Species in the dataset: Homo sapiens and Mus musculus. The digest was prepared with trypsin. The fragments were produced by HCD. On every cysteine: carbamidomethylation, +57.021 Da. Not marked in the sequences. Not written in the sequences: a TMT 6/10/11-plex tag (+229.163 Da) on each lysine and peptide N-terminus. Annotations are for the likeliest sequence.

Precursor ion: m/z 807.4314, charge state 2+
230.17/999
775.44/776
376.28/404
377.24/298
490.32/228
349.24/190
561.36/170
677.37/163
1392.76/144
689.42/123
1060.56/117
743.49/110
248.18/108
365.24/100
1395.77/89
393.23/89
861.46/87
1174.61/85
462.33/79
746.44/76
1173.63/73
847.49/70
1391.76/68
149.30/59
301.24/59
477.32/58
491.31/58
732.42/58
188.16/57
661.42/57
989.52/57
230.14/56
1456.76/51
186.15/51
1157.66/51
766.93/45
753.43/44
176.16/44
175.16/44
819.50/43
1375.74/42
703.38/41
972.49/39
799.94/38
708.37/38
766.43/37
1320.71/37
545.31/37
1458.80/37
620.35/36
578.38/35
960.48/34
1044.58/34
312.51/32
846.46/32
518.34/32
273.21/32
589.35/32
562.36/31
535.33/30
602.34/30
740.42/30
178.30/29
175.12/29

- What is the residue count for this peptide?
  A total of 10 residues.

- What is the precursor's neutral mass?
  1612.848 Da; that is (m/z − 1.00728) times 2.

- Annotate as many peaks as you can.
  376.28 = y1 +K; 491.31 = y2 +D; 620.35 = y3 +E; 377.24 = b1 +F; 490.32 = b2 +L; 561.36 = b3 +A; 689.42 = b4 +Q; 746.44 = b5 +G; 847.49 = b6 +T; 602.34 = y3-H2O; 703.38 = y4-CH4SO; 989.52 = y7-CH4SO; 1173.63 = y9-CH4SO; 349.24 = a1; 462.33 = a2; 661.42 = a4; 819.50 = a6; 230.17 = whole tag

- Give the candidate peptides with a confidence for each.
  FLAQGTM(ox)EDK
Probability: 99%